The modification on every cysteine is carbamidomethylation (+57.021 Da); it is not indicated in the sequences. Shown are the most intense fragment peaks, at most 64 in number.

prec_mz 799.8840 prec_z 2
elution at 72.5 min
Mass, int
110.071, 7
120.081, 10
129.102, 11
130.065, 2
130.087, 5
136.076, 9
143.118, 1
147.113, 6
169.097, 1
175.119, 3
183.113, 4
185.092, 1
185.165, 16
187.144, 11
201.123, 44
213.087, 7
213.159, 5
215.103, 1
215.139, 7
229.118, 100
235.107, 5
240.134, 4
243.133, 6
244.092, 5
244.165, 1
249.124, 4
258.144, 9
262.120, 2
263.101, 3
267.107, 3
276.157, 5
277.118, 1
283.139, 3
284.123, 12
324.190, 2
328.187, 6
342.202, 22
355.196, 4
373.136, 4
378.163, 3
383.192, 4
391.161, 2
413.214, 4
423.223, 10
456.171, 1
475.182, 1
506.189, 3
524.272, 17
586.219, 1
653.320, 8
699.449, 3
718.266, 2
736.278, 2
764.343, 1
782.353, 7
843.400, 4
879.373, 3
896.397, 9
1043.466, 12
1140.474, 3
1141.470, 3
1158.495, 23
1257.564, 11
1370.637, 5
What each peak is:
147.113,y1
276.157,y2
423.223,y3
524.272,y4
782.353,y6
896.397,y7
1043.466,y8
1158.495,y9
1257.564,y10
1370.637,y11
229.118,b2
342.202,b3
129.102,y1-18
130.087,y1-17
258.144,y2-18
764.343,y6-18
879.373,y7-17
1140.474,y9-18
1141.470,y9-17
324.190,b3-18
201.123,a2
185.165,internal LV-28
213.159,internal LV
215.103,internal VD
215.139,internal EL-28
235.107,internal DF-28
243.133,internal EL
244.092,internal NE
249.124,internal TF
262.120,internal FN
263.101,internal DF
277.118,internal FE
328.187,internal LVD
373.136,internal NEQ[Deamidated]
378.163,internal Q[Deamidated]TF
391.161,internal FNE
506.189,internal DFNE
120.081,immonium F
Rank 1: VELVDFNEQ[Deamidated]TFEK
Estimated confidence: 99%
Modified residues: deamidation on Q9 | Molecular formula: C72H107N15O26 | Monoisotopic mass: 1597.7512 Da | Bond coverage: 10 of 12 | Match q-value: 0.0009 | Source protein: Trigger factor (tig, A0A1I7NGF0) | Measured neutral mass: 1597.753 Da | Residues whose order the peaks leave open: V1-E2, E8-Q9

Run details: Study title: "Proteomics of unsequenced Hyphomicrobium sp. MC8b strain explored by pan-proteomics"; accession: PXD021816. In terms of species, the sample is from Hyphomicrobium sp. MC8b. Recorded for this sample: strain: MC8b; material: cells; medium: mineral minimal medium; time: exponential phase; genome: PRJEB40967. Protease: trypsin. Instrument of acquisition: Q Exactive HF.